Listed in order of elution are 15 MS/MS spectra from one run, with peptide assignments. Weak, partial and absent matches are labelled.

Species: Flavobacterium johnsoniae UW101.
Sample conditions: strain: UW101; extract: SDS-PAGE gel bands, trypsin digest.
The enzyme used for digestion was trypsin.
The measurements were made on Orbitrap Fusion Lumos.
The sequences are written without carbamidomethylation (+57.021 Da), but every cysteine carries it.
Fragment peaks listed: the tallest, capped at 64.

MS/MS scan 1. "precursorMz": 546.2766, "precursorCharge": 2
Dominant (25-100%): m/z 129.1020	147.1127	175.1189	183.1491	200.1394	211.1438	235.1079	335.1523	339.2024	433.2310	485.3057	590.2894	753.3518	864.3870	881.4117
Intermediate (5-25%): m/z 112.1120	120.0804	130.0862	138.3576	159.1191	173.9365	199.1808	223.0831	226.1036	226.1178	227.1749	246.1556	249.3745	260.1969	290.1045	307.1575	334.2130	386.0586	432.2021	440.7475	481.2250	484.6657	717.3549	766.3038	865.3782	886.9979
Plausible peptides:
* [+26.0157]-LAQYQSEAR (strong)
Assignments: 753.3518: y6, 881.4117: y7, 183.1491: a2, 211.1438: b2, 175.1189: y1, 864.3870: y7-NH3, 339.2024: b3, 590.2894: y5, 717.3549: b6, 246.1556: y2, 432.2021: y7-H2O 2+, 112.1120: a1

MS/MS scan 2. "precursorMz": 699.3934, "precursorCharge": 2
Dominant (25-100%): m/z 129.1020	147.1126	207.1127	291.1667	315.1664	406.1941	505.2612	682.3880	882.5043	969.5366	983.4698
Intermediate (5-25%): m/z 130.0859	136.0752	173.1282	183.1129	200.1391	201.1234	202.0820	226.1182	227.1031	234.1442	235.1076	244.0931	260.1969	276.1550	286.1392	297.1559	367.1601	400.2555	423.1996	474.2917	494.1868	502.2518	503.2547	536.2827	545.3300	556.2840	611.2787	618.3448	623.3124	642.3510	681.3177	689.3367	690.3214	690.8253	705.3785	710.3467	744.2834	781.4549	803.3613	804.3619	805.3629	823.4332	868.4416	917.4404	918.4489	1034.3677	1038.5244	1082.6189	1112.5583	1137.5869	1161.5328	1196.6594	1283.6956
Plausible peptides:
* ISNISTVHADVIK at M+1 (very strong)
Assignments: 969.5366: y9, 129.1020: y1-H2O, 315.1664: b3, 147.1126: y1, 882.5043: y8, 682.3880: y6, 781.4549: y7, 297.1559: b3-H2O, 545.3300: y5, 130.0859: y1-NH3, 173.1282: a2, 1082.6189: y10, 1137.5869: b11, 642.3510: y12 2+, 201.1234: b2, 423.1996: internal VHAD, 1196.6594: y11, 260.1969: y2, 1038.5244: b10, 1283.6956: y12, 183.1129: b2-H2O, 286.1392: internal ADV, 474.2917: y4

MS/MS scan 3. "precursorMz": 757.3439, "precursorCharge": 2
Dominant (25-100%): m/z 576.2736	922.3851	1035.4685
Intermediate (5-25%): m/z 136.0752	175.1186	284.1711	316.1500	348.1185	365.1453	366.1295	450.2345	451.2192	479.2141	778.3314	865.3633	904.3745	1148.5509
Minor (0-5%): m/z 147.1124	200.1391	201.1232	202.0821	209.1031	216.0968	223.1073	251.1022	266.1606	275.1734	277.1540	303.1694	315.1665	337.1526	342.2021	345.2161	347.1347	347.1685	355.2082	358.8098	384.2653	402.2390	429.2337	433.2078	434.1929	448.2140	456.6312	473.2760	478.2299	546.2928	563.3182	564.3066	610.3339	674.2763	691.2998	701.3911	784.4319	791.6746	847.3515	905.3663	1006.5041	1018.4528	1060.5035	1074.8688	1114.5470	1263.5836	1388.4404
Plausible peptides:
* YSN[+0.9840]LIGSSDGATGDR (very strong)
Assignments: 922.3851: y10, 1035.4685: y11, 576.2736: y6, 366.1295: b3, 136.0752: immonium Y, 865.3633: y9, 175.1186: y1, 778.3314: y8, 451.2192: a4, 348.1185: b3-H2O, 904.3745: y10-H2O, 479.2141: b4, 1148.5509: y12, 316.1500: internal SN[+0.9840]L, 691.2998: y7, 251.1022: b2, 223.1073: a2, 1263.5836: y13, 448.2140: y4, 905.3663: y10-NH3, 429.2337: internal SN[+0.9840]LI, 342.2021: internal N[+0.9840]LI, 847.3515: y9-H2O, 674.2763: y7-NH3, 347.1685: y3

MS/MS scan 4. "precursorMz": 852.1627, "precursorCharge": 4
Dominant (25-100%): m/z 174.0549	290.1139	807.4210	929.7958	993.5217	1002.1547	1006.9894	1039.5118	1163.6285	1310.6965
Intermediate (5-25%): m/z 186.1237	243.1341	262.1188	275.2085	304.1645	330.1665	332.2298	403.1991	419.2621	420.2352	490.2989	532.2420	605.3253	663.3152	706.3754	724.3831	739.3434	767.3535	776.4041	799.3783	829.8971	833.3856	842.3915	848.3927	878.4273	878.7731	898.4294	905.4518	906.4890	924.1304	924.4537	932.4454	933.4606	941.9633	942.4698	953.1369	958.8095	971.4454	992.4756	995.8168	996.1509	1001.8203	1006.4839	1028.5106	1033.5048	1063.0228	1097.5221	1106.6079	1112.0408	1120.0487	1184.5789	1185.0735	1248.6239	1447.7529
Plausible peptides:
* AW[+31.9898]LESPGHKENIEGNYTHFGISVTTDASGKK (strong)
Assignments: 290.1139: b2, 993.5217: y10, 1163.6285: y12, 1310.6965: y13, 929.7958: y26 3+, 1006.9894: y19 2+ isotope, 807.4210: y8, 1039.5118: y29 3+, 1002.1547: y28 3+ isotope, 490.2989: y5, 942.4698: y18 2+ isotope, 1006.4839: y19 2+, 403.1991: b3, 958.8095: y27 3+, 941.9633: y18 2+, 1447.7529: y14, 262.1188: a2, 706.3754: y7, 1185.0735: y22 2+ isotope, 906.4890: y9, 1106.6079: y11, 243.1341: internal LE, 186.1237: internal GK, 724.3831: y14 2+, 1001.8203: y28 3+, 1248.6239: y23 2+, 767.3535: b20 3+, 332.2298: y3, 1063.0228: y20 2+, 419.2621: y4, 1184.5789: y22 2+, 532.2420: b4, 420.2352: internal PGHK, 933.4606: y18-NH3 2+, 1120.0487: y21 2+, 971.4454: b17-NH3 2+, 330.1665: internal LES, 605.3253: y6, 275.2085: y2

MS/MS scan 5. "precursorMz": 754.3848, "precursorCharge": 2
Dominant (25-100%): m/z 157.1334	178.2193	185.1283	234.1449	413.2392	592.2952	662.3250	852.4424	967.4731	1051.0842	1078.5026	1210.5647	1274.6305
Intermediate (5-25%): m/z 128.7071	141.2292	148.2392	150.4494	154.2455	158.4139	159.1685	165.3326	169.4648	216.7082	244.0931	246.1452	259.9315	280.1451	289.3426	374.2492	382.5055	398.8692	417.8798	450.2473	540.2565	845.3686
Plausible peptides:
* ALLDQN[+0.9840]FIKDDSK (very strong)
Assignments: 967.4731: y8, 185.1283: b2, 157.1334: a2, 592.2952: y5, 1210.5647: y10, 234.1449: y2, 852.4424: y7, 413.2392: b4, 1078.5026: y9-NH3, 662.3250: y11 2+, 1274.6305: b11, 244.0931: internal DQ

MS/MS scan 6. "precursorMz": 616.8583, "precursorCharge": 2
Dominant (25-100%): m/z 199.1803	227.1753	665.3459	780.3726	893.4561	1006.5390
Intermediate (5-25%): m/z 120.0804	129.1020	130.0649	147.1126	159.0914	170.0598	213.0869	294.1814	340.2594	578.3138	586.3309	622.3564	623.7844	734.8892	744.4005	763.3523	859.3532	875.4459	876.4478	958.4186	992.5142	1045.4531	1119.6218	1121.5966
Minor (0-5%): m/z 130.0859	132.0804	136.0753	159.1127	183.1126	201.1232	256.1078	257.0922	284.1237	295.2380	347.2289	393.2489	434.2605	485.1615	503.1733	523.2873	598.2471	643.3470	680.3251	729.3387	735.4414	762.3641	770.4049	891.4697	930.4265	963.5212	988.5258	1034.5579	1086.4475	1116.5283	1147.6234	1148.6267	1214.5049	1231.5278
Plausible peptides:
* ILIIN[+0.9840]SGSSSIK (very strong)
Assignments: 227.1753: b2, 780.3726: y8, 199.1803: a2, 893.4561: y9, 1006.5390: y10, 665.3459: y7, 340.2594: b3, 578.3138: y6, 147.1126: y1, 129.1020: y1-H2O, 876.4478: y9-H2O isotope, 875.4459: y9-H2O, 1119.6218: y11, 763.3523: y8-NH3, 434.2605: y4, 347.2289: y3, 762.3641: y8-H2O, 988.5258: y10-H2O, 130.0859: y1-NH3, 201.1232: internal SI, 183.1126: internal SI-H2O

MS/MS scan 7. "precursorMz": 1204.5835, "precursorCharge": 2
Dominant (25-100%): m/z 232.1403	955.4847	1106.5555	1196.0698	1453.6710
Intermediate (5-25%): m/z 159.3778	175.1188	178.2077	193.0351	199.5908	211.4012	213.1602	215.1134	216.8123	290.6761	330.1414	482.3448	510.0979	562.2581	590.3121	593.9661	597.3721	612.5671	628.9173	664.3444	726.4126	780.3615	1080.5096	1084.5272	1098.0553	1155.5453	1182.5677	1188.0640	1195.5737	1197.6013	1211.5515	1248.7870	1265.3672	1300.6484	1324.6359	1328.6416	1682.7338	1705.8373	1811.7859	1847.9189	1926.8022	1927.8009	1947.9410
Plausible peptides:
* IVLRDENDELMNQYLTNN[+0.9840]GR (very strong)
Assignments: 232.1403: y2, 955.4847: b8, 1196.0698: precursor-NH3 2+, 1453.6710: y12, 1195.5737: precursor-H2O 2+, 1084.5272: b9, 597.3721: b5, 1328.6416: b11, 562.2581: y5, 1811.7859: y15, 1197.6013: b10, 1927.8009: y16 isotope, 1080.5096: y9, 1324.6359: y11, 1211.5515: y10, 175.1188: y1, 330.1414: y3-NH3, 1682.7338: y14, 1926.8022: y16, 1947.9410: b16, 482.3448: b4, 1300.6484: a11, 726.4126: b6, 590.3121: b10-H2O 2+, 213.1602: b2, 215.1134: y2-NH3

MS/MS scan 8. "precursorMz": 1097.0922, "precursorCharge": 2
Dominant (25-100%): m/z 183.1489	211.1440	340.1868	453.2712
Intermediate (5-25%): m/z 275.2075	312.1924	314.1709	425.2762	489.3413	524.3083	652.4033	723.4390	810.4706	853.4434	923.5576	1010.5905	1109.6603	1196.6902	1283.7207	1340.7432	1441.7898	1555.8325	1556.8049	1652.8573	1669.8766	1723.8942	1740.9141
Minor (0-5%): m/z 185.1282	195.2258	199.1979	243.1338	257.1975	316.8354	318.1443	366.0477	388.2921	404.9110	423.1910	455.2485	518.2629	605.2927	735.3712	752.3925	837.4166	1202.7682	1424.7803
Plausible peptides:
* [+26.0157]-ALEIANNTGSSVSLSAYTIKK (strong)
Assignments: 340.1868: b3, 183.1489: a2, 211.1440: b2, 453.2712: b4, 1340.7432: y13, 1010.5905: y9, 1669.8766: y16, 524.3083: b5, 1555.8325: y15, 1441.7898: y14, 275.2075: y2, 810.4706: y7, 489.3413: y4, 1196.6902: y11, 1740.9141: y17, 425.2762: a4, 652.4033: y5, 1723.8942: y17-NH3, 723.4390: y6, 1109.6603: y10, 923.5576: y8, 853.4434: b8, 1283.7207: y12, 312.1924: a3, 314.1709: internal EIA, 1652.8573: y16-NH3, 735.3712: b7-NH3, 185.1282: internal IA, 257.1975: y2-H2O, 388.2921: y3, 423.1910: internal SAYT, 752.3925: b7, 243.1338: internal LE

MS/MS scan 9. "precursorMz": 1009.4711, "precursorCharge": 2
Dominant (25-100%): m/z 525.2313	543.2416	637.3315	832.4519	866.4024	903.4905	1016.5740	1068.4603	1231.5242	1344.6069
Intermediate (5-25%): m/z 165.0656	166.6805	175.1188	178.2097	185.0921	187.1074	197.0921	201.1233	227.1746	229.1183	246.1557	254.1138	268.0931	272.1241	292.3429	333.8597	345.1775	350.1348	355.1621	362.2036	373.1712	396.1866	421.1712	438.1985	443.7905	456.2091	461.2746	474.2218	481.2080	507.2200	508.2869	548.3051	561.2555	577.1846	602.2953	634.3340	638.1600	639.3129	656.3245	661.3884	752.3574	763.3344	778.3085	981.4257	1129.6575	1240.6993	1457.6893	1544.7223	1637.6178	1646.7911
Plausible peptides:
* [+42.0106]-ATGTTSILYSDNDEYVAR (strong)
Assignments: 1231.5242: y10, 1344.6069: y11, 1068.4603: y9, 866.4024: y7, 637.3315: y5, 543.2416: b6-H2O, 1457.6893: y12, 456.2091: b5-H2O, 197.0921: b2-H2O, 175.1188: y1, 981.4257: y8, 1544.7223: y13, 656.3245: b7-H2O, 355.1621: b4-H2O, 254.1138: b3-H2O, 508.2869: y4, 246.1557: y2, 474.2218: b5, 373.1712: b4, 201.1233: internal SI, 345.1775: a4, 561.2555: b6, 187.1074: a2, 272.1241: b3, 752.3574: y6, 227.1746: internal IL

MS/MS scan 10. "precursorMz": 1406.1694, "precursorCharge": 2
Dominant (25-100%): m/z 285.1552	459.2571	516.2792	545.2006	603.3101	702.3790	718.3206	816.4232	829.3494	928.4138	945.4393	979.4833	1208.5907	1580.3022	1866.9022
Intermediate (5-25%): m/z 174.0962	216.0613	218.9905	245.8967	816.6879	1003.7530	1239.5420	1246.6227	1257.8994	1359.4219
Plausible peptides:
* VQGFNDANVLTNSGWTQYNVSGPTNK (strong)
Assignments: 603.3101: y6, 816.4232: y8, 702.3790: y7, 459.2571: y4, 979.4833: y9, 516.2792: y5, 1866.9022: y17, 1208.5907: y11, 829.3494: b8-NH3, 285.1552: b3, 928.4138: b9-NH3, 945.4393: b9

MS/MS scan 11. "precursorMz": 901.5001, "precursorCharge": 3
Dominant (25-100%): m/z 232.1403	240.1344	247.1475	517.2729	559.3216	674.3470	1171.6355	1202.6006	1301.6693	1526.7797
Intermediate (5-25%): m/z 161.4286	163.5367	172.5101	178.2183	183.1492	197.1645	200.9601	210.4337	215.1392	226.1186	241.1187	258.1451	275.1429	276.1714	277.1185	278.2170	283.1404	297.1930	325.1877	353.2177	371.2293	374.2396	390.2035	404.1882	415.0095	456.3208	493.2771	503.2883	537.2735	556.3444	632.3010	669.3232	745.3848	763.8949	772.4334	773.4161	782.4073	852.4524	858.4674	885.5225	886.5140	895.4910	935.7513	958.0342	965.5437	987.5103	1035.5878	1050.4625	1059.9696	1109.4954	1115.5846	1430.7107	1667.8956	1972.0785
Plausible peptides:
* KEIIFEFKPGQTLGDIIVN[+0.9840]GQNIK (strong)
Assignments: 240.1344: b2-H2O, 674.3470: y6, 1171.6355: y11, 559.3216: y5, 773.4161: y7, 371.2293: b3, 1667.8956: y16, 258.1451: b2, 1035.5878: b8, 852.4524: b15 2+, 374.2396: y3, 965.5437: b17 2+, 895.4910: precursor-H2O 3+, 390.2035: internal IFE, 503.2883: internal EIIF, 353.2177: b3-H2O, 241.1187: b2-NH3, 537.2735: internal IFEF, 283.1404: internal PGQ

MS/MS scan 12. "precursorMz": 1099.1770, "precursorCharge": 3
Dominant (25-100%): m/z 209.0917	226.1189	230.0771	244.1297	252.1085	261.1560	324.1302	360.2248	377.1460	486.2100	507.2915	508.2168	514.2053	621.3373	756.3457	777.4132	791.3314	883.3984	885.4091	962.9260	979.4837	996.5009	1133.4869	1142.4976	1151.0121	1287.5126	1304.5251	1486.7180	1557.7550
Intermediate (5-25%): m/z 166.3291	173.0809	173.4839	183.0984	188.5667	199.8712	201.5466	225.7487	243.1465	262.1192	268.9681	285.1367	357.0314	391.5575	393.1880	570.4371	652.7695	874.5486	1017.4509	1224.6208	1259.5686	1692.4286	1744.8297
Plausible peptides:
* NDFHNKFNN[+0.9840]GDIPSHADFVEIFDNFVNK (strong)
Assignments: 261.1560: y2, 230.0771: b2, 377.1460: b3, 514.2053: b4, 621.3373: y5, 962.9260: b17 2+, 486.2100: a4, 1304.5251: b11, 324.1302: internal HAD, 244.1297: y2-NH3, 996.5009: y8, 1486.7180: y12, 1287.5126: b11-NH3, 1557.7550: y13, 508.2168: internal PSHAD, 756.3457: b6, 360.2248: y3, 507.2915: y4, 885.4091: b7-H2O, 252.1085: internal HN, 979.4837: y8-NH3, 285.1367: internal FH, 262.1192: internal FN, 393.1880: internal PSHA, 1224.6208: y10, 243.1465: y2-H2O, 652.7695: b11 2+, 1017.4509: b8

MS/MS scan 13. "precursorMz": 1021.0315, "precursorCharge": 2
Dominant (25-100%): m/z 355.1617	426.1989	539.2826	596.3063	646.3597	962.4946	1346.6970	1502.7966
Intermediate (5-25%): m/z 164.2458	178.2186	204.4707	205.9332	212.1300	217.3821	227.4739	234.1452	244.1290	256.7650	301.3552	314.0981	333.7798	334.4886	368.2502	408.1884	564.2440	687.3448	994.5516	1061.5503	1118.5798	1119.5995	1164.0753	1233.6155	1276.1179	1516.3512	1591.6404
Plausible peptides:
* [+26.0157]-EAQALGVLDGVTTNPSLMAK (strong)
Assignments: 355.1617: b3, 426.1989: b4, 646.3597: y6, 596.3063: b6, 962.4946: y9, 539.2826: b5, 1346.6970: y13, 1502.7966: y15, 408.1884: b4-H2O, 1233.6155: y12, 1118.5798: y11

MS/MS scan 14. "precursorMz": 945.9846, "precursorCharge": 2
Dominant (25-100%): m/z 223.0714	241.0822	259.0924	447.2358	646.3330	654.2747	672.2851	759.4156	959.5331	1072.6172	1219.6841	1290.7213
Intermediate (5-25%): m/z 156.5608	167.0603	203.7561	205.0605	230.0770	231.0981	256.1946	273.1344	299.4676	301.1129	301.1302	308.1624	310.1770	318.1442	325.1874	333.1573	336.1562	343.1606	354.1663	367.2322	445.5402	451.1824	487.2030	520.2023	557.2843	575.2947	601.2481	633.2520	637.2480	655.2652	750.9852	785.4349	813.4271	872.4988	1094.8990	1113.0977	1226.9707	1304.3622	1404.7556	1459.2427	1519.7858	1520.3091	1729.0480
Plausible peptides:
* [+42.0106]-ESLDNAFISIIAQHYK (strong)
Assignments: 959.5331: y8, 672.2851: b6, 1072.6172: y9, 1219.6841: y10, 241.0822: b2-H2O, 654.2747: b6-H2O, 646.3330: y5, 447.2358: y3, 759.4156: y6, 1290.7213: y11, 259.0924: b2, 575.2947: y4, 1519.7858: y13, 487.2030: b4, 310.1770: y2, 301.1302: internal HY, 354.1663: b3-H2O, 343.1606: internal LDN, 230.0770: internal DN, 872.4988: y7, 273.1344: internal HY-CO, 557.2843: y4-H2O, 601.2481: b5, 1404.7556: y12, 301.1129: internal DNA, 333.1573: internal NAF, 231.0981: a2

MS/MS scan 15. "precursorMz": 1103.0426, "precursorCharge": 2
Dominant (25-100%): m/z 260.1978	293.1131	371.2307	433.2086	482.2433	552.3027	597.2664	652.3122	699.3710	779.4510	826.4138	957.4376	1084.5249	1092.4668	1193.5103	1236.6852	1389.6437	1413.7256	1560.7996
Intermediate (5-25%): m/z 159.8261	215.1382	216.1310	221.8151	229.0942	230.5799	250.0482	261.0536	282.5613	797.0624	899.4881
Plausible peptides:
* [+42.0106]-KDFPDFGAGDTITVFYEIK (moderate)
Assignments: 699.3710: y5, 1413.7256: y13, 1560.7996: y14, 260.1978: y2, 1092.4668: b10, 1389.6437: b13-H2O, 371.2307: y3-H2O, 552.3027: y4, 433.2086: b3, 1193.5103: b11, 293.1131: internal YE, 899.4881: y7, 215.1382: internal TI